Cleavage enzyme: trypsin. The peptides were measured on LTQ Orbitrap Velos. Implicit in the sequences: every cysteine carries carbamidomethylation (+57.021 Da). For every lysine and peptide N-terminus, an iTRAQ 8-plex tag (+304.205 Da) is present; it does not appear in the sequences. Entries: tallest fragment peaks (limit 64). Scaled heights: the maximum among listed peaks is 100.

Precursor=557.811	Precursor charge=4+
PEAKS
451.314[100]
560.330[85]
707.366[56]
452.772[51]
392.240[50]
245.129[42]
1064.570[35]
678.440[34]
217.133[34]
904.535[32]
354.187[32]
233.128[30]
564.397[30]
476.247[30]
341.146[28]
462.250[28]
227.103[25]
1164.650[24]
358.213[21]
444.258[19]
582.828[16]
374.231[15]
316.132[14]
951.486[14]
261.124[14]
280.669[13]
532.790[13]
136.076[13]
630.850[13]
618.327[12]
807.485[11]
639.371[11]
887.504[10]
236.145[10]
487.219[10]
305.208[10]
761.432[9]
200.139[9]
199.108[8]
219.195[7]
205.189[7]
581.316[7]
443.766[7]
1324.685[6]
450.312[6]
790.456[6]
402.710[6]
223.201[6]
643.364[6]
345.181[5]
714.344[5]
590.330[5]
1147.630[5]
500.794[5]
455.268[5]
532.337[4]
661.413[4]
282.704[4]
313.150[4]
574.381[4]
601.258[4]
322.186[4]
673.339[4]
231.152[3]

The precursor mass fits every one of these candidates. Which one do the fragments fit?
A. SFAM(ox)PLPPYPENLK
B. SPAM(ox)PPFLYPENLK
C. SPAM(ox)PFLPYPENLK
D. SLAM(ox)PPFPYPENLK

Which one? C, SPAM(ox)PFLPYPENLK.

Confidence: 99%
Peaks accounted for:
136.076  imm. Y
199.108  PE-CO internal
217.133  PF-CO internal
227.103  PE internal
233.128  PY-CO internal
245.129  PF internal
261.124  PY internal
282.704  y2 2+
316.132  PAM(ox) internal
341.146  PEN internal
358.213  PFL internal
392.240  b1
443.766  y5-H2O 2+
444.258  y5-NH3 2+
451.314  y1
452.772  y5 2+
487.219  PYPE internal
532.337  a3
560.330  b3
564.397  y2
582.828  y7 2+
601.258  PYPEN internal
618.327  PFLPY internal
639.371  y8 2+
643.364  b4-CH4SO
661.413  y3-NH3
673.339  PAM(ox)PFL internal
678.440  y3
707.366  b4
714.344  PYPENL internal
761.432  y10 2+
790.456  y4-NH3
807.485  y4
887.504  y5-NH3
904.535  y5
951.486  b6
1064.570  b7
1147.630  y7-NH3
1164.650  y7
1324.685  b9